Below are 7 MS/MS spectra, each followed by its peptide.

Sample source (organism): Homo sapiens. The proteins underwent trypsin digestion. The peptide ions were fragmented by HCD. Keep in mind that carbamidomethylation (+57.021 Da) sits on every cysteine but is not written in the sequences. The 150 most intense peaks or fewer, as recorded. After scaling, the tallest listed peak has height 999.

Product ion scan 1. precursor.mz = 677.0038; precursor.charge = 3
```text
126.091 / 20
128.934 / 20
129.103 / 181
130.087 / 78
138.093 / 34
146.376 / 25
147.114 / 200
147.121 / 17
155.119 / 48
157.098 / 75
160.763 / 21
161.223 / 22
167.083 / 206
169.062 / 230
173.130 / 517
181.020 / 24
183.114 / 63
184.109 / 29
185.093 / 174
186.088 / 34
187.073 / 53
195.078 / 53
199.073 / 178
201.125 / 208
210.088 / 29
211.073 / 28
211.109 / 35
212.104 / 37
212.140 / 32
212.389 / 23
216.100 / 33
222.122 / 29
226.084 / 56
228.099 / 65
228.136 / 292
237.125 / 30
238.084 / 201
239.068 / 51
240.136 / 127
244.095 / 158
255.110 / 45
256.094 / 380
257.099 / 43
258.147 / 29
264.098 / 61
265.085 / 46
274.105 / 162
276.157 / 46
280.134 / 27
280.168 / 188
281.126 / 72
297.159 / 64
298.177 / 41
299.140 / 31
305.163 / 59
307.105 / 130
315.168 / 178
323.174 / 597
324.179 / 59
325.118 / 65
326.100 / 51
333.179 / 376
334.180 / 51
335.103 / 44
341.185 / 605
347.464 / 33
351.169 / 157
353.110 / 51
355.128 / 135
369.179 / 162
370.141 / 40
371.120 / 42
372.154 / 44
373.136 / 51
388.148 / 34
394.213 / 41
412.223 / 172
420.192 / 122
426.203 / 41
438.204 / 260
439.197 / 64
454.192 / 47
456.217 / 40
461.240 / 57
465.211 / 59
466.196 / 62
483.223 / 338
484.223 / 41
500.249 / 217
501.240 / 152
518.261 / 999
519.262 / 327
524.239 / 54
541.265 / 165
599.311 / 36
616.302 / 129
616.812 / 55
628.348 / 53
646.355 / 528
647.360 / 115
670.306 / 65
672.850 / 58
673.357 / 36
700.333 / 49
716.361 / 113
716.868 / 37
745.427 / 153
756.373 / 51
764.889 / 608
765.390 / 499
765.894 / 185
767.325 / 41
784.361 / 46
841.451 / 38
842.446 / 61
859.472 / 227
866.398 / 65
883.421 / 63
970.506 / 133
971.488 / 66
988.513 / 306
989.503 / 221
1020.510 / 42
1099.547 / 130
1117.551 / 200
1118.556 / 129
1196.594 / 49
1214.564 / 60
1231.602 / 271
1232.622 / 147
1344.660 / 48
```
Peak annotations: 147.114 is y1, 276.157 is y2, 333.179 is y3, 461.240 is y4, 518.261 is y5, 646.355 is y6, 745.427 is y7, 859.472 is y8, 988.513 is y9, 1117.551 is y10, 1231.602 is y11, 616.302 is y11^2, 672.850 is y12^2, 716.361 is y13^2, 764.889 is y14^2, 187.073 is b2, 274.105 is b3, 501.240 is b5, 756.373 is b14^2, 129.103 is y1-18, 130.087 is y1-17, 258.147 is y2-18, 315.168 is y3-18, 500.249 is y5-18, 628.348 is y6-18, 841.451 is y8-18, 842.446 is y8-17, 970.506 is y9-18, 971.488 is y9-17, 1099.547 is y10-18, 1214.564 is y11-17, 169.062 is b2-18, 256.094 is b3-18, 369.179 is b4-18, 483.223 is b5-18, 157.098 is PS-28 internal, 167.083 is PS-18 internal, 173.130 is SL-28 internal, 183.114 is SL-18 internal, 184.109 is NP-28 internal, 185.093 is PS internal, 186.088 is GQ internal, 201.125 is SL internal, 212.104 is NP internal, 216.100 is NE-28 internal, 226.084 is NE-18 internal, 228.136 is LN internal, 244.095 is NE internal, 280.168 is PSL-18 internal, 298.177 is PSL internal, 355.128 is NEE-18 internal, 372.154 is GQGE internal, 373.136 is NEE internal, 412.223 is SLNP internal, 541.265 is PSLNE internal, 670.306 is PSLNEE internal, 257.099 is b3-18 isotope, 334.180 is y3 isotope, 484.223 is b5-18 isotope, 519.262 is y5 isotope, 647.360 is y6 isotope, 673.357 is y12^2 isotope, 716.868 is y13^2 isotope, 765.390 is y14^2 isotope, 765.894 is y14^2 2nd isotope, 1118.556 is y10 isotope
Proposed sequence: EGSLNPSLNEENVKGQGEK (very strong, 99%)

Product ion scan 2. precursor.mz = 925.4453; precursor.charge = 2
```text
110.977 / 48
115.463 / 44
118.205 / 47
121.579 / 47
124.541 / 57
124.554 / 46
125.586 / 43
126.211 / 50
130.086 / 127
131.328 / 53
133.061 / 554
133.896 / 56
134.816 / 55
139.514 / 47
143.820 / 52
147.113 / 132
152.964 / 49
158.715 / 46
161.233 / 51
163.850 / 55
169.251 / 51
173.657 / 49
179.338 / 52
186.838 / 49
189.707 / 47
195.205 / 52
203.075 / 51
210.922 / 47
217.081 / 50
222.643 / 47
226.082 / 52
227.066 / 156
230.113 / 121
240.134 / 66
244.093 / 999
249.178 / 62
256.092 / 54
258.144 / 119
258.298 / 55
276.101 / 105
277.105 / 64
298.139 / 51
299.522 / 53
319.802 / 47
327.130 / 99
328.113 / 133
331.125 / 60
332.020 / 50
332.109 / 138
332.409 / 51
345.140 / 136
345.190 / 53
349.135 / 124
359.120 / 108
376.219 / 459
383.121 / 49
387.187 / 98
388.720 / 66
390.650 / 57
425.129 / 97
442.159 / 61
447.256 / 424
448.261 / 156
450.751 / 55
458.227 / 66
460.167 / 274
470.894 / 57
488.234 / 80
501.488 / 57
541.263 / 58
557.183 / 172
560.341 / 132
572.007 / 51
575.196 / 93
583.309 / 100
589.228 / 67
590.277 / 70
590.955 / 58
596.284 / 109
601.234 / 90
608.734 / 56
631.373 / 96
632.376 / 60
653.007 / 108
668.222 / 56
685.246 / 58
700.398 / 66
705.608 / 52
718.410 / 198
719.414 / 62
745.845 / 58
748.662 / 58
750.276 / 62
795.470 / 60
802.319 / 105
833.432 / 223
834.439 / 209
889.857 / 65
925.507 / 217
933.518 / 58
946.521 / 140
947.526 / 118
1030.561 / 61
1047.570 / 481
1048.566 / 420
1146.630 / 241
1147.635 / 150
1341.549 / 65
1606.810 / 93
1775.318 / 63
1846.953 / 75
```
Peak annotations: 147.113 is y1, 376.219 is y3, 447.256 is y4, 560.341 is y5, 631.373 is y6, 718.410 is y7, 833.432 is y8, 946.521 is y9, 1047.570 is y10, 1146.630 is y11, 244.093 is b2, 345.140 is b3, 460.167 is b4, 575.196 is b5, 802.319 is b7, 130.086 is y1-17, 258.144 is y2-17, 700.398 is y7-18, 226.082 is b2-18, 227.066 is b2-17, 327.130 is b3-18, 328.113 is b3-17, 442.159 is b4-18, 557.183 is b5-18, 685.246 is b6-18, 217.081 is TD internal, 230.113 is QT internal, 332.109 is TDD internal, 359.120 is DDQ internal, 387.187 is IDSA internal, 448.261 is y4 isotope, 632.376 is y6 isotope, 719.414 is y7 isotope, 834.439 is y8 isotope, 947.526 is y9 isotope, 1048.566 is y10 isotope, 1147.635 is y11 isotope
Proposed sequence: DQTDDQVTIDSALATQK isolated at M+1 (strong, 90%)

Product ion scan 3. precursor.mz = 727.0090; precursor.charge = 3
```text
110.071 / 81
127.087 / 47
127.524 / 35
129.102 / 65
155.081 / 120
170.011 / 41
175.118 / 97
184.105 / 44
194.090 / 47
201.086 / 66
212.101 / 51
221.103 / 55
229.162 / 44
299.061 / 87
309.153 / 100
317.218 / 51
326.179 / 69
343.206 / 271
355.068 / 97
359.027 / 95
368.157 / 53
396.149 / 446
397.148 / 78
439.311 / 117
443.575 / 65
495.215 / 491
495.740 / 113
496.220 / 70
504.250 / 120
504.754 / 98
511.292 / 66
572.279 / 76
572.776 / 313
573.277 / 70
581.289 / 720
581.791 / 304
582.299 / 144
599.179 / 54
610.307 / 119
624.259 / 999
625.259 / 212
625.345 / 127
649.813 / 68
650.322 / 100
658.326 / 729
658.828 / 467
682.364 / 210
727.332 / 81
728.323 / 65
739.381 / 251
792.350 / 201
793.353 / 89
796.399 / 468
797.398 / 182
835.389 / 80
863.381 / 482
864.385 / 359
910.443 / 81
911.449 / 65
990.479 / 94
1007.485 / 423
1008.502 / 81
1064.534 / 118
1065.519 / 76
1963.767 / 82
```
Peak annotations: 175.118 is y1, 343.206 is y3, 511.292 is y5, 625.345 is y7, 682.364 is y8, 739.381 is y9, 796.399 is y10, 910.443 is y11, 1007.485 is y12, 504.250 is y12^2, 581.289 is y14^2, 658.326 is y16^2, 397.148 is b3, 326.179 is y3-17, 990.479 is y12-17, 495.740 is y12-17^2, 572.776 is y14-17^2, 649.813 is y16-17^2, 127.087 is PG-28 internal, 155.081 is PG internal, 184.105 is PN-28 internal, 212.101 is PN internal, 309.153 is PGPG internal, 495.215 is EHVE internal, 110.071 is H immonium, 496.220 is EHVE internal isotope, 504.754 is y12^2 isotope, 573.277 is y14-17^2 isotope, 581.791 is y14^2 isotope, 658.828 is y16^2 isotope, 797.398 is y10 isotope, 911.449 is y11 isotope
Proposed sequence: (+43.01)-SEHVEPAAPGPGPNGGGGGPAPAR (very strong, 99%)

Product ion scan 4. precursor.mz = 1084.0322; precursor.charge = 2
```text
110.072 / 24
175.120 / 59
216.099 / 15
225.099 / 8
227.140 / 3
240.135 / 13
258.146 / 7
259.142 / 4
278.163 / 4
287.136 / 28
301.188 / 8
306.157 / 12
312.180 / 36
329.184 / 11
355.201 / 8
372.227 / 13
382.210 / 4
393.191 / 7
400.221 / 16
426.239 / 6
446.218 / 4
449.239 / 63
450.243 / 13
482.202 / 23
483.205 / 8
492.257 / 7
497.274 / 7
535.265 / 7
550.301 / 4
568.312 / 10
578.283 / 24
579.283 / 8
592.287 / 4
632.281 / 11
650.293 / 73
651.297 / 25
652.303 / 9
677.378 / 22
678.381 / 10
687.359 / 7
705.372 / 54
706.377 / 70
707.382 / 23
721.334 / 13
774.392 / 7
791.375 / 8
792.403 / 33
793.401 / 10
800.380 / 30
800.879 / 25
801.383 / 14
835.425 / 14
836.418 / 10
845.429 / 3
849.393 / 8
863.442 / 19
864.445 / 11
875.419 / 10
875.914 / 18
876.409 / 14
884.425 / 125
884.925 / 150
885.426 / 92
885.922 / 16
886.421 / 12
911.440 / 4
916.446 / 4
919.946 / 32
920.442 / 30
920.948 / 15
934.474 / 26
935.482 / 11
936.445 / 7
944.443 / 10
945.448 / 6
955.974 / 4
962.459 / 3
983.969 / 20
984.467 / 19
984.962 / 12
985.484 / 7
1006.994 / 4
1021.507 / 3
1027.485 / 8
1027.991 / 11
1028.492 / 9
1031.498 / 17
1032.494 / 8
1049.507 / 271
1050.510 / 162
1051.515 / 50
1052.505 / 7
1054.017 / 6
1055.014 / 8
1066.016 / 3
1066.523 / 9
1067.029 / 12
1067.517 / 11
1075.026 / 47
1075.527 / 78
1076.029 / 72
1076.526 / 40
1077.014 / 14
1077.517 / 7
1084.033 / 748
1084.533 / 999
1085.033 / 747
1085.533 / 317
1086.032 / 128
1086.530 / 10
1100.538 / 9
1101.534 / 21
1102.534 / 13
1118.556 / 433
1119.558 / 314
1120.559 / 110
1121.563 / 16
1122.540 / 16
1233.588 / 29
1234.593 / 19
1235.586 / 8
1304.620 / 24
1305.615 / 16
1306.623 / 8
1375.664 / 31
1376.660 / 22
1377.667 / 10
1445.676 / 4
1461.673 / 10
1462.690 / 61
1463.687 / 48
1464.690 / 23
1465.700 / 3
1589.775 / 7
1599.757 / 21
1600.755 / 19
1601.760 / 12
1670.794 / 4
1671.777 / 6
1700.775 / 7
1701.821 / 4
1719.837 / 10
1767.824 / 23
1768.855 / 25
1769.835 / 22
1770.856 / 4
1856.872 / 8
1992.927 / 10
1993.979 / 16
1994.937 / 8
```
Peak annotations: 175.120 is y1, 312.180 is y2, 449.239 is y3, 578.283 is y4, 706.377 is y5, 835.425 is y6, 1021.507 is y7, 1118.556 is y8, 1233.588 is y9, 1304.620 is y10, 1375.664 is y11, 1462.690 is y12, 1599.757 is y13, 800.380 is y13^2, 1670.794 is y14, 884.425 is y15^2, 919.946 is y16^2, 983.969 is y18^2, 1027.485 is y19^2, 258.146 is b3, 329.184 is b4, 400.221 is b5, 497.274 is b6, 568.312 is b7, 705.372 is b8, 792.403 is b9, 863.442 is b10, 934.474 is b11, 1049.507 is b12, 1461.673 is b15, 1589.775 is b16, 1992.927 is b19, 1100.538 is y8-18, 1101.534 is y8-17, 1445.676 is y12-17, 791.375 is y13-18^2, 875.419 is y15-18^2, 875.914 is y15-17^2, 240.135 is b3-18, 382.210 is b5-18, 550.301 is b7-18, 687.359 is b8-18, 774.392 is b9-18, 845.429 is b10-18, 1031.498 is b12-18, 301.188 is a4, 372.227 is a5, 677.378 is a8, 1075.026 is precursor-18^2, 1075.527 is precursor-17^2, 1084.033 is precursor^2, 216.099 is SGA internal, 225.099 is HS internal, 287.136 is SGAA internal, 306.157 is PAH internal, 393.191 is PAHS internal, 535.265 is PAHSAA internal, 110.072 is H immonium, 450.243 is y3 isotope, 579.283 is y4 isotope, 678.381 is a8 isotope, 707.382 is y5 isotope, 793.401 is b9 isotope, 800.879 is y13^2 isotope, 801.383 is y13^2 2nd isotope, 864.445 is b10 isotope, 876.409 is y15-17^2 isotope, 884.925 is y15^2 isotope, 885.426 is y15^2 2nd isotope, 885.922 is y15^2 3rd isotope, 920.442 is y16^2 isotope, 920.948 is y16^2 2nd isotope, 935.482 is b11 isotope, 984.467 is y18^2 isotope, 984.962 is y18^2 2nd isotope, 1027.991 is y19^2 isotope, 1028.492 is y19^2 2nd isotope, 1032.494 is b12-18 isotope, 1050.510 is b12 isotope, 1051.515 is b12 2nd isotope, 1076.029 is precursor-17^2 isotope, 1076.526 is precursor-17^2 2nd isotope, 1084.533 is precursor^2 isotope, 1085.033 is precursor^2 2nd isotope, 1085.533 is precursor^2 3rd isotope, 1102.534 is y8-17 isotope, 1119.558 is y8 isotope, 1120.559 is y8 2nd isotope, 1121.563 is y8 3rd isotope, 1234.593 is y9 isotope, 1235.586 is y9 2nd isotope, 1305.615 is y10 isotope, 1306.623 is y10 2nd isotope, 1376.660 is y11 isotope, 1377.667 is y11 2nd isotope, 1463.687 is y12 isotope, 1464.690 is y12 2nd isotope, 1465.700 is y12 3rd isotope, 1600.755 is y13 isotope, 1601.760 is y13 2nd isotope
Proposed sequence: LSGAAPAHSAADPWEKEHHR (very strong, 99%)

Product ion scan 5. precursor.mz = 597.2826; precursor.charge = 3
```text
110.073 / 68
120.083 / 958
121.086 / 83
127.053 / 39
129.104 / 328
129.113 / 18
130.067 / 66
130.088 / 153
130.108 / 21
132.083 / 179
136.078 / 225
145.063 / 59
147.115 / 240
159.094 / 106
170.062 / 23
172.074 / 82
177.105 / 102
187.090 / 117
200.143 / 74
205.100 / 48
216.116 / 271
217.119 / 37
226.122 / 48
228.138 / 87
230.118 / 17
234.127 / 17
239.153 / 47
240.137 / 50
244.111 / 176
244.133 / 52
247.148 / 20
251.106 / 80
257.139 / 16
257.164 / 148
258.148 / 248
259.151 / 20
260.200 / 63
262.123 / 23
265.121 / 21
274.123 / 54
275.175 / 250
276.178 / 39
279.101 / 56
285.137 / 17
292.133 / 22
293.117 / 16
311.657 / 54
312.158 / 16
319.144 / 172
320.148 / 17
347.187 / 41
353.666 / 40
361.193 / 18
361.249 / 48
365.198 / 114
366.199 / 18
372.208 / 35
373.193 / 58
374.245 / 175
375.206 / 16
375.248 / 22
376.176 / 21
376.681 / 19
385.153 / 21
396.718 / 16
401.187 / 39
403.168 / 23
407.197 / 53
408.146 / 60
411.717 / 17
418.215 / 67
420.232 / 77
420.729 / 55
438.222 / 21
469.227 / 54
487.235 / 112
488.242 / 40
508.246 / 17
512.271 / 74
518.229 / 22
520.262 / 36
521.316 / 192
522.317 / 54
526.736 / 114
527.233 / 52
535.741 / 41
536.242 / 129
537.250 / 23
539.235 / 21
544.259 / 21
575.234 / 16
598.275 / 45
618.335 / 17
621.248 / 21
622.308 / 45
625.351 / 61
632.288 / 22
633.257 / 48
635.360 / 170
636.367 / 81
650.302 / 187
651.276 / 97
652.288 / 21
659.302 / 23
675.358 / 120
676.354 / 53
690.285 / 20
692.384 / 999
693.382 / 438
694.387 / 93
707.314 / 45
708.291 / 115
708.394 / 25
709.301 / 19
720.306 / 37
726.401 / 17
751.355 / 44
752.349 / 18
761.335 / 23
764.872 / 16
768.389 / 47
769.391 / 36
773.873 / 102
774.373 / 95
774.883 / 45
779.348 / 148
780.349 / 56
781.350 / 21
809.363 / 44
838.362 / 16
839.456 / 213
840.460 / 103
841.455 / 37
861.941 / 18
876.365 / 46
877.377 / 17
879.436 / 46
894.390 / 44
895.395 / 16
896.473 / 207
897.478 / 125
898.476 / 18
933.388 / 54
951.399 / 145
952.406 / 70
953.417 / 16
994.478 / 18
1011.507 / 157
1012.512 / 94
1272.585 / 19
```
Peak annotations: 147.115 is y1, 275.175 is y2, 374.245 is y3, 521.316 is y4, 635.360 is y5, 692.384 is y6, 839.456 is y7, 420.232 is y7^2, 896.473 is y8, 1011.507 is y9, 773.873 is y13^2, 244.111 is b2, 372.208 is b3, 487.235 is b4, 650.302 is b5, 779.348 is b6, 951.399 is b8, 129.104 is y1-18, 130.088 is y1-17, 257.164 is y2-18, 258.148 is y2-17, 618.335 is y5-17, 675.358 is y6-17, 411.717 is y7-17^2, 994.478 is y9-17, 764.872 is y13-18^2, 469.227 is b4-18, 632.288 is b5-18, 761.335 is b6-18, 876.365 is b7-18, 933.388 is b8-18, 216.116 is a2, 622.308 is a5, 751.355 is a6, 172.074 is GN internal, 177.105 is GF-28 internal, 200.143 is VQ-28 internal, 205.100 is GF internal, 228.138 is VQ internal, 234.127 is NF-28 internal, 244.133 is KD internal, 247.148 is FV internal, 251.106 is DY-28 internal, 262.123 is NF internal, 265.121 is YE-28 internal, 279.101 is DY internal, 293.117 is YE internal, 319.144 is FGN internal, 361.193 is NFV internal, 375.206 is FVQ internal, 407.197 is KDY internal, 408.146 is DYE internal, 418.215 is GNFV internal, 536.242 is KDYE internal, 120.083 is F immonium, 136.078 is Y immonium, 159.094 is W immonium, 121.086 is F immonium isotope, 217.119 is a2 isotope, 259.151 is y2-17 isotope, 276.178 is y2 isotope, 320.148 is FGN internal isotope, 375.248 is y3 isotope, 488.242 is b4 isotope, 522.317 is y4 isotope, 537.250 is KDYE internal isotope, 636.367 is y5 isotope, 693.382 is y6 isotope, 694.387 is y6 2nd isotope, 774.373 is y13^2 isotope, 780.349 is b6 isotope, 781.350 is b6 2nd isotope, 840.460 is y7 isotope, 897.478 is y8 isotope, 898.476 is y8 2nd isotope, 952.406 is b8 isotope, 953.417 is b8 2nd isotope, 1012.512 is y9 isotope
Proposed sequence: GWKDYEN(+0.98)GFGNFVQK (very strong, 99%)

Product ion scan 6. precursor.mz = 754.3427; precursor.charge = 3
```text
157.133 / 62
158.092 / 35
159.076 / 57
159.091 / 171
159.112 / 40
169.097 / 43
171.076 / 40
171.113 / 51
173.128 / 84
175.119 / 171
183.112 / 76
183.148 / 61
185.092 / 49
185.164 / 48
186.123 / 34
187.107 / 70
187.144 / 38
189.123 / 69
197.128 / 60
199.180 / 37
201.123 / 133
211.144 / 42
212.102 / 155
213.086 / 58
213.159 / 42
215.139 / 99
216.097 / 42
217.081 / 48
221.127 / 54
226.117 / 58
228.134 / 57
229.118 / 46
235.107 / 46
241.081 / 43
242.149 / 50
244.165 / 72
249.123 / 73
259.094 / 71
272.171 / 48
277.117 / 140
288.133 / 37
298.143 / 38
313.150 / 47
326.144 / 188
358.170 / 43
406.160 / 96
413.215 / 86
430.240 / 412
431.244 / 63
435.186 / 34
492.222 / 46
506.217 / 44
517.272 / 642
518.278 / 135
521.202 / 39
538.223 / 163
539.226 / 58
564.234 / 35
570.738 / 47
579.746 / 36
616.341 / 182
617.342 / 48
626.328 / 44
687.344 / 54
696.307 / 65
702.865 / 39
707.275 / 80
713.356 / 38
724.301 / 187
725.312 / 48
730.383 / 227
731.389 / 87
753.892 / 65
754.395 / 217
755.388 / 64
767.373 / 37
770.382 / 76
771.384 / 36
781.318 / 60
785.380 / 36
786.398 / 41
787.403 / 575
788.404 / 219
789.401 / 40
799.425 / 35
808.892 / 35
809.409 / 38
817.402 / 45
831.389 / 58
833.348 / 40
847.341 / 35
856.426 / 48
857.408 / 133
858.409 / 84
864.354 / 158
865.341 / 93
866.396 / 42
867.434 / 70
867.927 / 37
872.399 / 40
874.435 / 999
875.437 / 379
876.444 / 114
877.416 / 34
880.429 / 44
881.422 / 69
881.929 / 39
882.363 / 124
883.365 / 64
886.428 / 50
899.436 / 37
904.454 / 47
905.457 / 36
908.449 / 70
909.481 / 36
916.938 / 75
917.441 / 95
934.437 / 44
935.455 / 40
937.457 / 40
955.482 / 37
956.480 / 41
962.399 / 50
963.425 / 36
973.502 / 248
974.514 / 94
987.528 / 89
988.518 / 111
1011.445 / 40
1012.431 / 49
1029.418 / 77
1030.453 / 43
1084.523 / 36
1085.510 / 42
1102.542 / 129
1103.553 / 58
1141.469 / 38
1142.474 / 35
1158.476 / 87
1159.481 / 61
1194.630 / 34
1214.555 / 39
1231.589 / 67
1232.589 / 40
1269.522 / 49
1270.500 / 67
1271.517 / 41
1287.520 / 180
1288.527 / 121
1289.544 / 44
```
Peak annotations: 175.119 is y1, 430.240 is y4, 517.272 is y5, 616.341 is y6, 730.383 is y7, 787.403 is y8, 874.435 is y9, 973.502 is y10, 1102.542 is y11, 1231.589 is y12, 212.102 is b2, 326.144 is b3, 538.223 is b5, 724.301 is b6, 781.318 is b7, 882.363 is b8, 1158.476 is b10, 1287.520 is b11, 158.092 is y1-17, 413.215 is y4-17, 713.356 is y7-17, 770.382 is y8-17, 856.426 is y9-18, 857.408 is y9-17, 955.482 is y10-18, 956.480 is y10-17, 1084.523 is y11-18, 1085.510 is y11-17, 1214.555 is y12-17, 521.202 is b5-17, 707.275 is b6-17, 864.354 is b8-18, 865.341 is b8-17, 1269.522 is b11-18, 1270.500 is b11-17, 696.307 is a6, 159.076 is GT internal, 159.112 is VS-28 internal, 169.097 is VS-18 internal, 185.092 is SP internal, 187.107 is VS internal, 201.123 is EV-28 internal, 213.086 is PD internal, 221.127 is TF-28 internal, 229.118 is EV internal, 241.081 is EE-18 internal, 249.123 is TF internal, 259.094 is EE internal, 277.117 is FE internal, 358.170 is VSGN internal, 406.160 is FEE internal, 435.186 is GTFE internal, 492.222 is WGTF internal, 159.091 is W immonium, 431.244 is y4 isotope, 518.278 is y5 isotope, 539.226 is b5 isotope, 617.342 is y6 isotope, 725.312 is b6 isotope, 731.389 is y7 isotope, 771.384 is y8-17 isotope, 788.404 is y8 isotope, 789.401 is y8 2nd isotope, 858.409 is y9-17 isotope, 875.437 is y9 isotope, 876.444 is y9 2nd isotope, 883.365 is b8 isotope, 974.514 is y10 isotope, 1103.553 is y11 isotope, 1159.481 is b10 isotope, 1232.589 is y12 isotope, 1288.527 is b11 isotope
Proposed sequence: PNNPDWGTFEEVSGNVSPGTR isolated at M+1 (strong, 90%)

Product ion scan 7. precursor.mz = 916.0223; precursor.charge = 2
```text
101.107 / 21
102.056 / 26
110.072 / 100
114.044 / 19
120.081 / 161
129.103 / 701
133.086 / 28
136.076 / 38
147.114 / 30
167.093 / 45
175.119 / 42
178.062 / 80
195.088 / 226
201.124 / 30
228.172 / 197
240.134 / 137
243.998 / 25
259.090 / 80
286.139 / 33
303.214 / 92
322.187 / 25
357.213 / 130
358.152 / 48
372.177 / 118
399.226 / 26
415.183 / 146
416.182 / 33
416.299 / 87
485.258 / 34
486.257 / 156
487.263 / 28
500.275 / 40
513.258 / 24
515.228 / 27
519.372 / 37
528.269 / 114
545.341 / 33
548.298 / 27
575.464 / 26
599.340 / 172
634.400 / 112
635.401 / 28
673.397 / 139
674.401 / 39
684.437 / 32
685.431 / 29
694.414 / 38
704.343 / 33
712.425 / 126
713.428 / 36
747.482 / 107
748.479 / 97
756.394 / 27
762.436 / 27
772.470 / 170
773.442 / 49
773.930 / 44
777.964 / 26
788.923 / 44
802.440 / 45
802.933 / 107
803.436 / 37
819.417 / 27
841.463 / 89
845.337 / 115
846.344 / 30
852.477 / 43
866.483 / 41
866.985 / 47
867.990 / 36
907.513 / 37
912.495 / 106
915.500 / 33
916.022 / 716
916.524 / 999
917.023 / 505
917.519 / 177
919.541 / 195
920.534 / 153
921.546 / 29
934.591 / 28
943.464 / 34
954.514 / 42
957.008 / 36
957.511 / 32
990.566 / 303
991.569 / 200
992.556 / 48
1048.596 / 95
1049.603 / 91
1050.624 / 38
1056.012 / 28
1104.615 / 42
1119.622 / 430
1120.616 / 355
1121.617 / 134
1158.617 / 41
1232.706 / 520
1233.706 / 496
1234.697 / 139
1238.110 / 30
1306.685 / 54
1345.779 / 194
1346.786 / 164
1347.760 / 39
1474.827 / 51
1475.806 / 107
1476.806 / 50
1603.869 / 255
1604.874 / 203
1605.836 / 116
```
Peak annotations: 147.114 is y1, 303.214 is y2, 416.299 is y3, 545.341 is y4, 673.397 is y5, 772.470 is y6, 919.541 is y7, 990.566 is y8, 1119.622 is y9, 1232.706 is y10, 1345.779 is y11, 1474.827 is y12, 1603.869 is y13, 802.440 is y13^2, 866.483 is y14^2, 228.172 is b2, 357.213 is b3, 486.257 is b4, 599.340 is b5, 712.425 is b6, 841.463 is b7, 912.495 is b8, 129.103 is y1-18, 694.414 is b6-18, 756.394 is b13-17^2, 907.513 is precursor-17^2, 916.022 is precursor^2, 259.090 is EE internal, 372.177 is EEI internal, 485.258 is EEII internal, 500.275 is KEEI internal, 101.107 is K immonium, 102.056 is E immonium, 120.081 is F immonium, 487.263 is b4 isotope, 674.401 is y5 isotope, 713.428 is b6 isotope, 866.985 is y14^2 isotope, 916.524 is precursor^2 isotope, 917.023 is precursor^2 2nd isotope, 917.519 is precursor^2 3rd isotope, 991.569 is y8 isotope, 1120.616 is y9 isotope, 1121.617 is y9 2nd isotope, 1233.706 is y10 isotope, 1346.786 is y11 isotope, 1604.874 is y13 isotope
Proposed sequence: VKEEIIEAFVQELRK (very strong, 99%)